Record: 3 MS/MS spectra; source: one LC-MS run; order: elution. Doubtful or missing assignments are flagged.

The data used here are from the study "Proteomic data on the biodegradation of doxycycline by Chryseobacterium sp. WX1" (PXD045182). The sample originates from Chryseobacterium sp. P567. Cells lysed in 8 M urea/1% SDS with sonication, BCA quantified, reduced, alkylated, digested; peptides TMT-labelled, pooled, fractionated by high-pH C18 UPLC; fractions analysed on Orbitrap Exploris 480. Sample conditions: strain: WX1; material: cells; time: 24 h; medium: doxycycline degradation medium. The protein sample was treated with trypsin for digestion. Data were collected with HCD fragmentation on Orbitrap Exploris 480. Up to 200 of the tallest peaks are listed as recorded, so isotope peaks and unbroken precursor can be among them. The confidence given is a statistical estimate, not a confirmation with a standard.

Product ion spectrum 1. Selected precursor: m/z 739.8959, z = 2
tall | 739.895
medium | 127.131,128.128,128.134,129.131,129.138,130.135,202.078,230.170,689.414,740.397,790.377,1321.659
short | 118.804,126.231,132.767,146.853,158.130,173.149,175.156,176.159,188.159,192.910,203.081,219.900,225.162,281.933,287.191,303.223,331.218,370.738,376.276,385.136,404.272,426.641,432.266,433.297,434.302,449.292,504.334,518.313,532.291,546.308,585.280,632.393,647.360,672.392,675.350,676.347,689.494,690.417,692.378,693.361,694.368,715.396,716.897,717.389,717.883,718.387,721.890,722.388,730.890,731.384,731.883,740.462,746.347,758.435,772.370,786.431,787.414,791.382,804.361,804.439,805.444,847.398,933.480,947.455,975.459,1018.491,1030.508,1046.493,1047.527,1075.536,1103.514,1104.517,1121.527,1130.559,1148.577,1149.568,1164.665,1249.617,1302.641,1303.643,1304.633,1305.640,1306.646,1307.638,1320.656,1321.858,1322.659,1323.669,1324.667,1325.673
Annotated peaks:
- reporter, 127.131
- reporter, 128.128
- reporter, 128.134
- reporter, 129.131
- reporter, 129.138
- reporter, 130.135
- cleaved tag, 230.170
- a1, 303.223
- b1, 331.218
- y1, 376.276
- a2, 404.272
- b2, 432.266
- y2, 433.297
- y2 isotope, 434.302
- y3, 504.334
- a3, 518.313
- b3, 546.308
- y4, 632.393
- a4, 647.360
- y5-NH3, 672.392
- b4, 675.350
- y5, 689.414
- y5 isotope, 690.417
- parent-H2O²⁺, 730.890
- parent-NH3²⁺, 731.384
- parent-NH3²⁺ isotope, 731.883
- parent²⁺, 739.895
- parent²⁺ isotope, 740.397
- b5-H2O, 772.370
- y6-NH3, 787.414
- b5, 790.377
- b5 isotope, 791.382
- y6, 804.439
- y6 isotope, 805.444
- b6, 847.398
- y7, 933.480
- b7, 975.459
- y8-NH3, 1030.508
- b8, 1046.493
- y8, 1047.527
- b9, 1103.514
- b9 isotope, 1104.517
- y9-H2O, 1130.559
- y9, 1148.577
Rank 1: [TMT6plex]-TTNEN[Deamidated]GQAGK[TMT6plex] (prob. 0.99)
Chemical formula: C55[13C]8H105N15[15N]2O23
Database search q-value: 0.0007
Observed mass: 1477.777 Da

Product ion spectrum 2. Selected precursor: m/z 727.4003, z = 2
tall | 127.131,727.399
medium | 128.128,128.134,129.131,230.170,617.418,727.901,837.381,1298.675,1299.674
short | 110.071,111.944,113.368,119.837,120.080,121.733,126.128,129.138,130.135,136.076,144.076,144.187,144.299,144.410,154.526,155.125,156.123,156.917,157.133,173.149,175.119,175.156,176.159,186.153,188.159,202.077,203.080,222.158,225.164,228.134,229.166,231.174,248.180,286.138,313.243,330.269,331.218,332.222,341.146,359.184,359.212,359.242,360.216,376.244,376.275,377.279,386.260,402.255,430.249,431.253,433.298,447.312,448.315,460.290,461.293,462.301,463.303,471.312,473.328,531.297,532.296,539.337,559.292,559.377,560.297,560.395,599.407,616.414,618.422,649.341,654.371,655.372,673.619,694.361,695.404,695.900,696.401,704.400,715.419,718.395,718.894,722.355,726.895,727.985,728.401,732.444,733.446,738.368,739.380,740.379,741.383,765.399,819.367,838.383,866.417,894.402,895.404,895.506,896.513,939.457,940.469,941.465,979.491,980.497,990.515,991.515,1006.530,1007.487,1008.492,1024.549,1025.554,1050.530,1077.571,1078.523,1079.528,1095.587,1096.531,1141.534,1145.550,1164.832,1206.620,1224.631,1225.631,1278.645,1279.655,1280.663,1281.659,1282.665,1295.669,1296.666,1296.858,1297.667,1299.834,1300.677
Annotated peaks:
- reporter, 126.128
- reporter, 127.131
- reporter, 128.128
- reporter, 128.134
- reporter, 129.131
- reporter, 129.138
- reporter, 130.135
- immonium Y, 136.076
- cleaved tag, 230.170
- cleaved tag isotope, 231.174
- DGL internal, 286.138
- a1, 331.218
- a1 isotope, 332.222
- b1, 359.212
- b1 isotope, 360.216
- y1, 376.275
- y1 isotope, 377.279
- a2, 402.255
- b2, 430.249
- b2 isotope, 431.253
- y2, 447.312
- y2 isotope, 448.315
- a3, 531.297
- a3 isotope, 532.296
- b3, 559.292
- b3 isotope, 560.297
- y3, 560.395
- y4-H2O, 599.407
- y4, 617.418
- y4 isotope, 618.422
- a4, 694.361
- y5-NH3, 715.419
- parent-H2O²⁺, 718.395
- parent-H2O²⁺ isotope, 718.894
- b4, 722.355
- parent²⁺, 727.399
- parent²⁺ isotope, 727.901
- parent²⁺ 2nd isotope, 728.401
- y5, 732.444
- y5 isotope, 733.446
- b5-H2O, 819.367
- b5, 837.381
- b5 isotope, 838.383
- b6, 894.402
- b6 isotope, 895.404
- y6, 895.506
- y6 isotope, 896.513
- a7, 979.491
- a7 isotope, 980.497
- y7-H2O, 1006.530
- b7, 1007.487
- b7 isotope, 1008.492
- y7, 1024.549
- y7 isotope, 1025.554
- a8, 1050.530
- y8-H2O, 1077.571
- b8, 1078.523
- b8 isotope, 1079.528
- y8, 1095.587
Rank 1: [TMT6plex]-EAEYDGLAK[TMT6plex] (prob. 0.99)
Chemical formula: C59[13C]8H106N12[15N]2O21
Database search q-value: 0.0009
Observed mass: 1452.786 Da
Termini: one end was not made by the enzyme

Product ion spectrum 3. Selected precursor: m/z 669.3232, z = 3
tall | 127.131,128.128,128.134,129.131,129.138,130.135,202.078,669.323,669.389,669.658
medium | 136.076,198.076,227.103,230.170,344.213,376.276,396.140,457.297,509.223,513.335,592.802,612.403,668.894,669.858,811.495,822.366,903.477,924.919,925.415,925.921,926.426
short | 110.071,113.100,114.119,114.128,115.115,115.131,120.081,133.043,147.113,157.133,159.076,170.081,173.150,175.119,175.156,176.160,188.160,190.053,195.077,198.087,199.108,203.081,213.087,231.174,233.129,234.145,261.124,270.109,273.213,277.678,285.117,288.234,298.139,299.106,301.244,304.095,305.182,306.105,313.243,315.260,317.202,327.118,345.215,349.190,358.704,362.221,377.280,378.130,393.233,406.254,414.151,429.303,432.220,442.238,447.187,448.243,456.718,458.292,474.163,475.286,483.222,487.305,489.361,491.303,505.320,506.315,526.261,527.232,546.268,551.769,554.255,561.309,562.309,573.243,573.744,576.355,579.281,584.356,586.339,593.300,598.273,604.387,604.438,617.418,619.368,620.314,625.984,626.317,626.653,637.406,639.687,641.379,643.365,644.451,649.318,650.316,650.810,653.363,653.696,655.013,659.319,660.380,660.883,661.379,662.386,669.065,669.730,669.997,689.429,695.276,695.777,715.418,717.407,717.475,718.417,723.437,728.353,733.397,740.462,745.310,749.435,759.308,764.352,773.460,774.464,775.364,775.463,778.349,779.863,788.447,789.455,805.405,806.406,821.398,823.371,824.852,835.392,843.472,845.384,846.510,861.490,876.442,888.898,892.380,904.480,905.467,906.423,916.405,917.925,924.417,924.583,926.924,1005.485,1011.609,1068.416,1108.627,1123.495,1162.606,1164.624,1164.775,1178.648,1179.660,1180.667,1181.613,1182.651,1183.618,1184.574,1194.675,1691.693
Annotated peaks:
- reporter, 127.131
- reporter, 128.128
- reporter, 128.134
- reporter, 129.131
- reporter, 129.138
- reporter, 130.135
- cleaved tag, 230.170
- cleaved tag isotope, 231.174
- b1, 317.202
- y1, 376.276
- y1 isotope, 377.280
- b2, 448.243
- y2, 489.361
- b3, 579.281
- y8²⁺, 592.802
- y8²⁺ isotope, 593.300
- y3, 617.418
- b4, 650.316
- parent³⁺, 669.323
- parent³⁺ isotope, 669.658
- parent³⁺ 2nd isotope, 669.997
- y4-NH3, 715.418
- y12²⁺, 779.863
- b6, 822.366
- b6 isotope, 823.371
- y5-H2O, 843.472
- y13²⁺, 845.384
- y5, 861.490
Rank 1: [TMT6plex]-SMMAGDVSDEDQIK[TMT6plex] plus a sodium ion in place of a proton (+21.982 Da), site not determined (prob. 0.40)
Observed mass: 2004.948 Da